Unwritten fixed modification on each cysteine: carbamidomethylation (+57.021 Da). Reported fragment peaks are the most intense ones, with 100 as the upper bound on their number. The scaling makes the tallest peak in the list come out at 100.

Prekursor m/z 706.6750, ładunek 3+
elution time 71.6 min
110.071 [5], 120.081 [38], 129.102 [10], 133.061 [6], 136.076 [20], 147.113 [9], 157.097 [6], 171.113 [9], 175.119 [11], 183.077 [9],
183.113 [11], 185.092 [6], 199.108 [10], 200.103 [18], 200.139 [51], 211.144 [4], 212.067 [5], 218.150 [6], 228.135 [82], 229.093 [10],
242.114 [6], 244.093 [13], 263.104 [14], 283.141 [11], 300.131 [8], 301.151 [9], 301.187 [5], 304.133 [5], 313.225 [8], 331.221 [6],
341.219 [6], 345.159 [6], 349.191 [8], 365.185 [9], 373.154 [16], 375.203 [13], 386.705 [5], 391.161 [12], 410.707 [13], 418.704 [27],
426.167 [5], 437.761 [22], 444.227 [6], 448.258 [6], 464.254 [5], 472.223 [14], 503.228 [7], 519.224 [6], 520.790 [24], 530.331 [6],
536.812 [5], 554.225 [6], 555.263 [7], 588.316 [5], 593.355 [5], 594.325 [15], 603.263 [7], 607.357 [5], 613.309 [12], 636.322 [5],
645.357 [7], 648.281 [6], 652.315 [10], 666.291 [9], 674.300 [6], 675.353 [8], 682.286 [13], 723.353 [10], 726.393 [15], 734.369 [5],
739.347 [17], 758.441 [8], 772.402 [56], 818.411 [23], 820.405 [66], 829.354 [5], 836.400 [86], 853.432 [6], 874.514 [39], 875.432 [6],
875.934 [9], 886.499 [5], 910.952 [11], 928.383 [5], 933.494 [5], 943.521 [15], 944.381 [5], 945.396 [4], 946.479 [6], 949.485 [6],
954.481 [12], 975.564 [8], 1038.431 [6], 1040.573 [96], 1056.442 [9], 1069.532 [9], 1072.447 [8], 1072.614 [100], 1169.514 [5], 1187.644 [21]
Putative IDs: {"AQTMAYFDQLIPSGMVM[Oxidation]AK": 0.50, "AQTMAYFDQLIPSGM[Oxidation]VMAK": 0.45}
Protein: 2-hydroxyacyl-CoA dehydratase (GQ588_12615, A0A857DJ96)
Neutral mass: 2117.003 Da
Assignments for the first candidate:
120.081,imm. F
129.102,y1-H2O
136.076,imm. Y
147.113,y1
183.077,b2-NH3
200.103,b2
200.139,y2-H2O
218.150,y2
242.114,internal-PSG
283.141,b3-H2O
301.151,b3
301.187,y3-CH4SO
304.133,internal-TMA
365.185,y3
373.154,internal-PSGM
386.705,y8-CH4SO(2+)
391.161,internal-FDQ
418.704,y8(2+)
426.167,internal-YFD
464.254,y4
472.223,internal-PSGMV
503.228,b5
554.225,internal-YFDQ
588.316,y6-CH4SO
648.281,b6-H2O
652.315,y6
666.291,b6
675.353,y7-CH4SO
739.347,y7
772.402,y8-CH4SO
836.400,y8
928.383,b8
949.485,y9
1038.431,b9-H2O
1056.442,b9
Probable co-eluting peptide: AGVLPTPGIAFLTR (2+), giving y1 175.119, b3 228.135, b4 341.219, y5 607.357, y8 874.514, y9 975.564, y10 1072.614

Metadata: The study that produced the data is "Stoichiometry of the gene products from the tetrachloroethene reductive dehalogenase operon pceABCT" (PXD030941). In terms of species, the sample is from Dehalobacter restrictus. Sonication lysis, ultracentrifugation into soluble and membrane fractions, RapiGest, reduction/alkylation, Trypsin/LysC digestion, C18 stage tip; nanoLC C18 150 min gradient on Orbitrap Exploris 480, DDA top10 HCD. enzyme=trypsin. MS2 spectra: HCD, acquired on Orbitrap Exploris 480.